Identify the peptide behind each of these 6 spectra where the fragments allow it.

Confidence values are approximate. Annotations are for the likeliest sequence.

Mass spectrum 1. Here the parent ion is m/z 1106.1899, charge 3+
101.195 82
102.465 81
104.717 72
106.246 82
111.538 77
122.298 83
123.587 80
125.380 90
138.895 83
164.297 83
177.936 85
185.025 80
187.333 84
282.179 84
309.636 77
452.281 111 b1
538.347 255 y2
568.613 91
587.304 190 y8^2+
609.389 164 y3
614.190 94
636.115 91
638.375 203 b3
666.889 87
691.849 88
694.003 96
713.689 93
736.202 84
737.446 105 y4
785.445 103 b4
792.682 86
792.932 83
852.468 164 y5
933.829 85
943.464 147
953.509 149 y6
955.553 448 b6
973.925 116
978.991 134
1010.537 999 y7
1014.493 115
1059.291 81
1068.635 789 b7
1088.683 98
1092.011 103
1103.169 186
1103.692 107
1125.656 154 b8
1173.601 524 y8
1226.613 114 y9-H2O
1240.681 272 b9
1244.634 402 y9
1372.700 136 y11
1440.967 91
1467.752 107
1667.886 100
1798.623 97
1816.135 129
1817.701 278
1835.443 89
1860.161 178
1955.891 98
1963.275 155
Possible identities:
1. (+304.21)-FSVFGLIGDGTS(+79.97)YSEGAAYGTDQASK(+304.21) (prob. 0.45)
2. (+304.21)-FSVFGLIGDGTSYS(+79.97)EGAAYGTDQASK(+304.21) (prob. 0.30)
3. (+304.21)-FSVFGLIGDGT(+79.97)SYSEGAAYGTDQASK(+304.21) (prob. 0.25)

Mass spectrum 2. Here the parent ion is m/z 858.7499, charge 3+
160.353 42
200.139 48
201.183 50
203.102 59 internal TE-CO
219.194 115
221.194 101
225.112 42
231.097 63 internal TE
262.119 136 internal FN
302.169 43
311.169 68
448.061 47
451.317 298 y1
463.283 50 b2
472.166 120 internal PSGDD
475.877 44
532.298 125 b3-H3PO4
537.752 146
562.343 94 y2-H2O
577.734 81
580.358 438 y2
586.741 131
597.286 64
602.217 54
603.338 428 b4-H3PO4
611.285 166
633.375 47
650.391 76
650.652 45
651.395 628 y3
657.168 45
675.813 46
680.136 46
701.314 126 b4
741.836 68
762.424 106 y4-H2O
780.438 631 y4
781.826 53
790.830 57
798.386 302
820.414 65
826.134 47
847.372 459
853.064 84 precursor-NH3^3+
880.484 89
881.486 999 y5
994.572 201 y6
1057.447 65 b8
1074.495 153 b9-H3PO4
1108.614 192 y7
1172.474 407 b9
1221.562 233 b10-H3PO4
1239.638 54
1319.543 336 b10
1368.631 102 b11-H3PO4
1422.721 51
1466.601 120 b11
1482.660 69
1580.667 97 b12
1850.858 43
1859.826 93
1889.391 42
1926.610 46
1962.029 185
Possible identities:
1. (+304.21)-SAS(+79.97)APSGDDFFNLTEAEK(+304.21) (prob. 0.85)
2. (+304.21)-S(+79.97)ASAPSGDDFFNLTEAEK(+304.21) (prob. 0.15)

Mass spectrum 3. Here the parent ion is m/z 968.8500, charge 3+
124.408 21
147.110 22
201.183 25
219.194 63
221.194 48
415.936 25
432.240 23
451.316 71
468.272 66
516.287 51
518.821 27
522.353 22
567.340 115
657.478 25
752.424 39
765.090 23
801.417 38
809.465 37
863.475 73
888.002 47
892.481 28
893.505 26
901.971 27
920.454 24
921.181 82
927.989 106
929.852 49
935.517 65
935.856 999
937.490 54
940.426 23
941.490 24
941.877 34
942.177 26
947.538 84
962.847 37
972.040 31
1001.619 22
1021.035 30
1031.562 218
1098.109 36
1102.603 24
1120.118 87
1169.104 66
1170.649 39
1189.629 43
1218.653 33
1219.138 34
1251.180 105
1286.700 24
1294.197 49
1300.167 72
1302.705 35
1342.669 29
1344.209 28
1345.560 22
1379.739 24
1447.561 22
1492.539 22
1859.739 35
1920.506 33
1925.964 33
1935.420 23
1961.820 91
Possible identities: unassigned

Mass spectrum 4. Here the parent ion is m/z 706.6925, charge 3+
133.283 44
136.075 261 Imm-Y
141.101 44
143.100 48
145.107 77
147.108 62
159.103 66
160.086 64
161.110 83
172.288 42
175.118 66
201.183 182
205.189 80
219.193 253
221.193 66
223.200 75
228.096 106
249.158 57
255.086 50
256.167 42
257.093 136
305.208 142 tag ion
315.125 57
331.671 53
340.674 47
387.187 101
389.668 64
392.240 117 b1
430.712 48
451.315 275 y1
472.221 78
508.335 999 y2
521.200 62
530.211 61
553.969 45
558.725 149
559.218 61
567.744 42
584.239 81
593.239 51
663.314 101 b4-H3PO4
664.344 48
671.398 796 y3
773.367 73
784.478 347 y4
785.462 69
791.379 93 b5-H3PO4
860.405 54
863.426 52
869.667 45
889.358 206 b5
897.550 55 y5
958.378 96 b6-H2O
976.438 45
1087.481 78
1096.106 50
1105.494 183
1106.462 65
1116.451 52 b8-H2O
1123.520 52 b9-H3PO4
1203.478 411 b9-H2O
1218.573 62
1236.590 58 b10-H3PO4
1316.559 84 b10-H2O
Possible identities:
1. (+304.21)-SSS(+79.97)DQSTGSLLYGK(+304.21) (prob. 0.55)
2. (+304.21)-SS(+79.97)SDQSTGSLLYGK(+304.21) (prob. 0.40)

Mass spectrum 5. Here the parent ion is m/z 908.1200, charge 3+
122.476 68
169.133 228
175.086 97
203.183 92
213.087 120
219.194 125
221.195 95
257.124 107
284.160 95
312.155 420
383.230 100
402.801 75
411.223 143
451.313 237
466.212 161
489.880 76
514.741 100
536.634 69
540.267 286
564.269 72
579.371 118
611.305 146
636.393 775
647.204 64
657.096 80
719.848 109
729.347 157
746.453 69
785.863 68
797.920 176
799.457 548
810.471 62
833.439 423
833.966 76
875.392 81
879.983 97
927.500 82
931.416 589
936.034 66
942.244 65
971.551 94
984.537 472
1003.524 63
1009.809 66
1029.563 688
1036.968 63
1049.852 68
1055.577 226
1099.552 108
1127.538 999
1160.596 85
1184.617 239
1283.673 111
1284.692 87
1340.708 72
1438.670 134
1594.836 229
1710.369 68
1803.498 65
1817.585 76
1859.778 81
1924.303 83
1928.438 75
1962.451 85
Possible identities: none found

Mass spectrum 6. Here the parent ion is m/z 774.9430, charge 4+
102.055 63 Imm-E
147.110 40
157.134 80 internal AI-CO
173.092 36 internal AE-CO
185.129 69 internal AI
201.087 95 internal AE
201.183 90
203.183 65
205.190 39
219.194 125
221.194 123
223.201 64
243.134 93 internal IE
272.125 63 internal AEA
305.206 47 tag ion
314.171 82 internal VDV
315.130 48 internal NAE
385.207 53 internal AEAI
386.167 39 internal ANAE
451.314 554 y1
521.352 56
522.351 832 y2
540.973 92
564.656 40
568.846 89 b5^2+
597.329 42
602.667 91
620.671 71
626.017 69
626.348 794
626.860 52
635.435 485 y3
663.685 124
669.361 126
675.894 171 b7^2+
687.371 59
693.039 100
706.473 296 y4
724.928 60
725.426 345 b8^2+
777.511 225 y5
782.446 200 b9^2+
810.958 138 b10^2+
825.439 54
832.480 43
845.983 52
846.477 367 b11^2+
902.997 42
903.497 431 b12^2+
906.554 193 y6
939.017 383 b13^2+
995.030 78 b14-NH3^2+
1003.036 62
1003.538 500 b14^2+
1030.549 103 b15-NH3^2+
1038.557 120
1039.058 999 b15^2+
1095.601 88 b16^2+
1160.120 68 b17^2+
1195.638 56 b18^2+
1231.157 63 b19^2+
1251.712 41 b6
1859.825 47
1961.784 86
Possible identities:
1. (+304.21)-NGEK(+304.21)VDVVNGANAEAIEAAIAK(+304.21) isolated at M+1 (prob. 0.99)

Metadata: The sample analysed here came from Phaeodactylum tricornutum. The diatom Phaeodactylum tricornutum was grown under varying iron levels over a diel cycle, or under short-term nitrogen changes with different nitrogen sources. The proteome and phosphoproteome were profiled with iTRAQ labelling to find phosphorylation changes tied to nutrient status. Recorded on LTQ Orbitrap Velos.